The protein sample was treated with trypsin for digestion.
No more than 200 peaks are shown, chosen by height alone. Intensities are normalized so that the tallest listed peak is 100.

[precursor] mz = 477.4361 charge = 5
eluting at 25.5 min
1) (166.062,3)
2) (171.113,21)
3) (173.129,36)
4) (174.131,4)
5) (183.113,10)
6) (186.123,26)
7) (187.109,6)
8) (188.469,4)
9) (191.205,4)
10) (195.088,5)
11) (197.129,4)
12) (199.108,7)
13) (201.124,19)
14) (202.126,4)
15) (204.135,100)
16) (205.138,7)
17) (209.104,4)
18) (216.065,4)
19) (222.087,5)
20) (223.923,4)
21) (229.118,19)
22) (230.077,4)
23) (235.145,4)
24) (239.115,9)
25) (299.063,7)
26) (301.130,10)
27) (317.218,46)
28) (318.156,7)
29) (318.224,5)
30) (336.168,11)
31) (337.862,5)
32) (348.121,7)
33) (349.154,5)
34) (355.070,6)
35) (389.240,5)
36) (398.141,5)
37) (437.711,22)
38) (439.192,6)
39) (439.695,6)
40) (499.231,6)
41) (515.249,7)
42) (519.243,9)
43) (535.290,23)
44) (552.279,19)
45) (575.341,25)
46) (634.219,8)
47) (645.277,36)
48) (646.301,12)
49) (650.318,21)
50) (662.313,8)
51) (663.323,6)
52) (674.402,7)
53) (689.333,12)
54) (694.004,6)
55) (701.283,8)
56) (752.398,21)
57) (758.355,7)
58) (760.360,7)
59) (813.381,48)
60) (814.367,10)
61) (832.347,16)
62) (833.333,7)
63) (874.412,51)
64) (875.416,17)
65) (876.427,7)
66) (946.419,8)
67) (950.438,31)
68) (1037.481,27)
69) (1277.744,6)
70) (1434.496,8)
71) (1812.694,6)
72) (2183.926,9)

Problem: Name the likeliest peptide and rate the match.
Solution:
1. LDSHVHANYVVPTHYDSMIGK, 99%

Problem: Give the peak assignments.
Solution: 171.113 (int(IG)), 186.123 (y2-H2O), 187.109 (y2-NH3), 197.129 (int(VP)), 199.108 (int(PT)), 201.124 (a2), 202.126 (a2 isotope), 204.135 (y2), 205.138 (y2 isotope), 209.104 (int(HA)), 229.118 (b2), 239.115 (int(TH)), 301.130 (int(HY)), 317.218 (y3), 318.224 (y3 isotope), 336.168 (b6-H2O(2+)), 437.711 (b8(2+)), 439.192 (int(DSHV)), 499.231 (int(PTHY)), 519.243 (b9(2+)), 535.290 (y5), 552.279 (b5), 650.318 (y6), 689.333 (b6), 701.283 (int(PTHYDS)), 813.381 (y7), 874.412 (b8), 875.416 (b8 isotope), 876.427 (b8 2nd isotope), 950.438 (y8), 1037.481 (b9)